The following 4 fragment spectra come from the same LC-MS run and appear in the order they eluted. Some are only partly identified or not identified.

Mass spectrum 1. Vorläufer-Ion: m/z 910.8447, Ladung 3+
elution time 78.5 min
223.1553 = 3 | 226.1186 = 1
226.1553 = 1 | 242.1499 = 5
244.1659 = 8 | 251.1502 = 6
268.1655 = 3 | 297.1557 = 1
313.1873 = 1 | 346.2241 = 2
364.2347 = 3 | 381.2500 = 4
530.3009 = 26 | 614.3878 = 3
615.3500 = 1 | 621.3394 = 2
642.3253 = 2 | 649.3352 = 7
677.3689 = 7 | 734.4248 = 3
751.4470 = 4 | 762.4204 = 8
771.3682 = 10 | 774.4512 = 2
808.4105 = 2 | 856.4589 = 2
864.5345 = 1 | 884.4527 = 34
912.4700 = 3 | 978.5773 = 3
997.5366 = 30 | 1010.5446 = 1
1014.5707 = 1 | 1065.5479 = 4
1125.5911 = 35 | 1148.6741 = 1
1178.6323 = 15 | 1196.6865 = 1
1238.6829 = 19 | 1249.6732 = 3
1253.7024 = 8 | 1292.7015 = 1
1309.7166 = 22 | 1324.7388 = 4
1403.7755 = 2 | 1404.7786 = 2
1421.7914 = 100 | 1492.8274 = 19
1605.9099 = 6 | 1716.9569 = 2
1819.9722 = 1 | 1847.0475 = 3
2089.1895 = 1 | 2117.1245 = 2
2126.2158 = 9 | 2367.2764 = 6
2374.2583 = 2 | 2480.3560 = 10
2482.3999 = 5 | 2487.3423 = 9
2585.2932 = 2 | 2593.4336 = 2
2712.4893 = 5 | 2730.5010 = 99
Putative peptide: HLIC[Carbamidomethyl]DEILQLAPAGAFNLHGSLLPK as its M+3 isotope - 0.99
Peak labels: y2 (244.1659), y6 (614.3878), y7 (751.4470), y8 (864.5345), y9 (978.5773), y11 (1196.6865), y12 (1253.7024), y13 (1324.7388), y14 (1421.7914), y15 (1492.8274), y16 (1605.9099), y18 (1847.0475), y20 (2089.1895), b2 (251.1502), b3 (364.2347), y2-H2O (226.1553), y7-NH3 (734.4248), y14-H2O (1403.7755), y17-NH3 (1716.9569), b3-H2O (346.2241), a2 (223.1553), internal PAG (226.1186), internal APAG (297.1557), internal QLA (313.1873), y14-H2O M+1 (1404.7786)

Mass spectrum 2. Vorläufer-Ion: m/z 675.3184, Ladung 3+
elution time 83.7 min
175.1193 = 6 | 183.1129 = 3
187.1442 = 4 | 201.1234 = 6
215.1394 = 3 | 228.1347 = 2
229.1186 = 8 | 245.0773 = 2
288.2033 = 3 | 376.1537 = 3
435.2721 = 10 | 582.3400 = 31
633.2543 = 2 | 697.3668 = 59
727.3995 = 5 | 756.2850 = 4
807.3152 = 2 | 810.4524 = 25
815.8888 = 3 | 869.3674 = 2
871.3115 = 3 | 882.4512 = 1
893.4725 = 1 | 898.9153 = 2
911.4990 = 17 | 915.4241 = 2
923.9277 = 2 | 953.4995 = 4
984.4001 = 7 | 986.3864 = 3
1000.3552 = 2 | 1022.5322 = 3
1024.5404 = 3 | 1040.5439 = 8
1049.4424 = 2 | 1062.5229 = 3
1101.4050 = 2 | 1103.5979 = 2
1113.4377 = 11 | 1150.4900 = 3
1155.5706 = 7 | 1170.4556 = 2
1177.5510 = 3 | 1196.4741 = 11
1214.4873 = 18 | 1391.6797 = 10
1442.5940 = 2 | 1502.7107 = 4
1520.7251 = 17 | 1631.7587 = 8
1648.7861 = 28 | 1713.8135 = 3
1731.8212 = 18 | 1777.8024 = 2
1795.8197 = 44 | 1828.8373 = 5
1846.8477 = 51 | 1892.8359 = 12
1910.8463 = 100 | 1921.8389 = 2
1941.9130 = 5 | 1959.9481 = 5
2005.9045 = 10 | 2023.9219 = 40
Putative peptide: unidentified

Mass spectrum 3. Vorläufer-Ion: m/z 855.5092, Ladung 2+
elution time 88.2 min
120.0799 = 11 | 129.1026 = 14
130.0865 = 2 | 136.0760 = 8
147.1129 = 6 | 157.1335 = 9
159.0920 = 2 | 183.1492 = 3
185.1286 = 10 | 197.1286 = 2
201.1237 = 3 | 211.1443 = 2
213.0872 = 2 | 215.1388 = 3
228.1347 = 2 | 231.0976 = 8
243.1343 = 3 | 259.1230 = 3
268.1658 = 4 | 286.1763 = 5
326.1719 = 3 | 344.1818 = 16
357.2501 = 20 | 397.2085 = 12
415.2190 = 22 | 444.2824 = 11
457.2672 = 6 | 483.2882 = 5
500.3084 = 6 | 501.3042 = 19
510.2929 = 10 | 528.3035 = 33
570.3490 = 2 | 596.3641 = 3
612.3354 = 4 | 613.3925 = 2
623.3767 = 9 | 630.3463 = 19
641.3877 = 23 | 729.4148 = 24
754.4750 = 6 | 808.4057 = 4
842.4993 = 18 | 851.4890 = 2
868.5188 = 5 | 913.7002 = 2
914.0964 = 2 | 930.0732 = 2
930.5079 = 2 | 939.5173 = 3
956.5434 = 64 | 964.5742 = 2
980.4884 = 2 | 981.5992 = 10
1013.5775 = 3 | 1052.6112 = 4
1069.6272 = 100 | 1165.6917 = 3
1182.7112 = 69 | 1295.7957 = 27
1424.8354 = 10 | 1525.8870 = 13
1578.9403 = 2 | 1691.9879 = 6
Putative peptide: AITQ[Deamidated]LILNLVEGSPIK - 0.99
Peak labels: y1 (147.1129), y3 (357.2501), y4 (444.2824), y5 (501.3042), y6 (630.3463), y7 (729.4148), y8 (842.4993), y9 (956.5434), y10 (1069.6272), y11 (1182.7112), y12 (1295.7957), y13 (1424.8354), y14 (1525.8870), b2 (185.1286), b3 (286.1763), b4 (415.2190), b5 (528.3035), b6 (641.3877), b7 (754.4750), b8 (868.5188), b9 (981.5992), y1-H2O (129.1026), y1-NH3 (130.0865), y5-H2O (483.2882), y6-H2O (612.3354), y9-NH3 (939.5173), y11-NH3 (1165.6917), b3-H2O (268.1658), b4-H2O (397.2085), b5-H2O (510.2929), b6-H2O (623.3767), b8-NH3 (851.4890), b9-NH3 (964.5742), a2 (157.1335), a5 (500.3084), a6 (613.3925), internal PI-CO (183.1492), internal IT-H2O (197.1286), internal PI (211.1443), internal TQ[Deamidated]-H2O (213.0872), internal IT (215.1388), internal LN (228.1347), internal TQ[Deamidated] (231.0976), internal Q[Deamidated]L (243.1343), internal ITQ[Deamidated]-H2O (326.1719), internal ITQ[Deamidated] (344.1818), internal ITQ[Deamidated]L (457.2672)

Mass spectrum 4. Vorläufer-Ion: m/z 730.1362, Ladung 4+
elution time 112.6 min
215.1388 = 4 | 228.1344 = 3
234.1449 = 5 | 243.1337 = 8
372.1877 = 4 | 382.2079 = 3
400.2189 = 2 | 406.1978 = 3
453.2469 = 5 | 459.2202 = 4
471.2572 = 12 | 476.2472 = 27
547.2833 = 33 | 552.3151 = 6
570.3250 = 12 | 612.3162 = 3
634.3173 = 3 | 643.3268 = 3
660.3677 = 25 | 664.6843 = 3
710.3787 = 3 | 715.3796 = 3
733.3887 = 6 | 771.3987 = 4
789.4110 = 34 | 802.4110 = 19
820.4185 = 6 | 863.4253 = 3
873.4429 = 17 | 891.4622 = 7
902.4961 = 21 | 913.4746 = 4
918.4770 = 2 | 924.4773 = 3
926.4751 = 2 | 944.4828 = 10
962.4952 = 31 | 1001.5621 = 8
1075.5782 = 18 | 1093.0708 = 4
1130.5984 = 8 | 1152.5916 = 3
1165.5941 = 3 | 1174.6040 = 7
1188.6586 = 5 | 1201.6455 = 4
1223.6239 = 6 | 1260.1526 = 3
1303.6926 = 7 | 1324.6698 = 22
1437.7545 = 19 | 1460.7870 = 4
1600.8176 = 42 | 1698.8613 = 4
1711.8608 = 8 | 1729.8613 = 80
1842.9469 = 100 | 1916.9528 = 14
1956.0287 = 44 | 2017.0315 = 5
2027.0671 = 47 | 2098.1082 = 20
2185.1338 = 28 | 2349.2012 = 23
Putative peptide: VGATAAVYSAAILEYLTAEVLELAGNASK, carrying a sodium ion in place of a proton (+21.982 Da) at an undetermined site - 0.90
Peak labels: y2 (234.1449), y5 (476.2472), y6 (547.2833), y7 (660.3677), y8 (789.4110), y9 (902.4961), y10 (1001.5621), y11 (1152.5916), y12 (1223.6239), y12 2+ (612.3162), y13 (1324.6698), y14 (1437.7545), y15 (1600.8176), y16 (1729.8613), y17 (1842.9469), y18 (1956.0287), y19 (2027.0671), y20 (2098.1082), y21 (2185.1338), y21 2+ (1093.0708), y22 2+ (1174.6040), b3 (228.1344), b5 (400.2189), b6 (471.2572), b7 (570.3250), b8 (733.3887), b9 (820.4185), b10 (891.4622), b11 (962.4952), b12 (1075.5782), b13 (1188.6586), b19 (1916.9528), y5-NH3 (459.2202), y8-H2O (771.3987), y14-H2O 2+ (710.3787), y16-H2O (1711.8608), y22-H2O 2+ (1165.5941), b5-H2O (382.2079), b6-H2O (453.2469), b7-H2O (552.3151), b8-H2O (715.3796), b9-H2O (802.4110), b10-H2O (873.4429), b11-H2O (944.4828), internal LT (215.1388), internal LE (243.1337), internal LEY (406.1978)

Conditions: Sample details: organism: Rhyparobia maderae; material: accessory medulla; health: healthy adult male; extract: 50% methanol, 1% formic acid. Digestion: trypsin. Instrument: Q Exactive Plus.